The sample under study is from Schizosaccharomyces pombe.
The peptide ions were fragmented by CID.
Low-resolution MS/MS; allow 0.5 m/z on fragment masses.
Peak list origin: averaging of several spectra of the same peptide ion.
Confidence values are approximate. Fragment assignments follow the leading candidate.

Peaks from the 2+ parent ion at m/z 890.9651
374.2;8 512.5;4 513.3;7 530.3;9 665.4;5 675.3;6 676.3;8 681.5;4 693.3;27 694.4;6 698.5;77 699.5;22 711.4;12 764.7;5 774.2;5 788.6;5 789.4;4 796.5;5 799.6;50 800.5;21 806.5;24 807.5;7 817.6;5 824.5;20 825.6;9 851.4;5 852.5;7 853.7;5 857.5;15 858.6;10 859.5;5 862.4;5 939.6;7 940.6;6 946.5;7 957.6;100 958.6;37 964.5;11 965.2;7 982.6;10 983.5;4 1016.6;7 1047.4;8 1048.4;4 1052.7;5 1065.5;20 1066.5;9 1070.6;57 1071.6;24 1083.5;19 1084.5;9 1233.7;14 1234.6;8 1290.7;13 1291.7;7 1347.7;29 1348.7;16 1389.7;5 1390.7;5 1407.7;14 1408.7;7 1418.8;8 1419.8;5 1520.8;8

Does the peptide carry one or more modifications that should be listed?
No, nothing to report.

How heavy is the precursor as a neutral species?
By the relation M = (m/z − 1.00728) × 2, M is 1779.916 Da.

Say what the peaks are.
374.2 y3 +INK; 698.5 y6 +PNI; 799.6 y7 +T; 957.6 y9 +SA; 1070.6 y10 +I; 1233.7 y11 +Y; 1290.7 y12 +G; 1347.7 y13 +G; 1418.8 y14 +A; 774.2 y16^2 +GA; 711.4 b8; 824.5 b9 +I; 982.6 b11 +SA; 1083.5 b12 +T; 1407.7 b15 +PNI; 1520.8 b16 +I; 681.5 y6-NH3; 852.5 y8-H2O; 939.6 y9-H2O; 1052.7 y10-H2O; 530.3 b7-H2O; 693.3 b8-H2O; 806.5 b9-H2O; 964.5 b11-H2O; 1065.5 b12-H2O; 1389.7 b15-H2O; 1390.7 b15-NH3; 796.5 a9; 694.4 b8-H2O iso1; 699.5 y6 iso1; 800.5 y7 iso1; 807.5 b9-H2O iso1; 825.6 b9 iso1; 958.6 y9 iso1; 983.5 b11 iso1; 1066.5 b12-H2O iso1; 1071.6 y10 iso1; 1084.5 b12 iso1; 1234.6 y11 iso1; 1291.7 y12 iso1; 1348.7 y13 iso1; 1408.7 b15 iso1; 1419.8 y14 iso1

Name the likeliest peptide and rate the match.
SFGAAGGYISATPNIINK - near certain, 99%

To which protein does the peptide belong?
Serine palmitoyltransferase 2 (lcb2, Q09925), residues 399 to 416.

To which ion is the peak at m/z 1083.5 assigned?
Ion: b12. m/z: 1083.5. Corresponds to the first 12 residues (SFGAAGGYISAT), charge 1+.

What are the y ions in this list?
y3, y6, y7, y9, y10, y11, y12, y13, y14 and y16.

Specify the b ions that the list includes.
b8, b9, b11, b12, b15 and b16.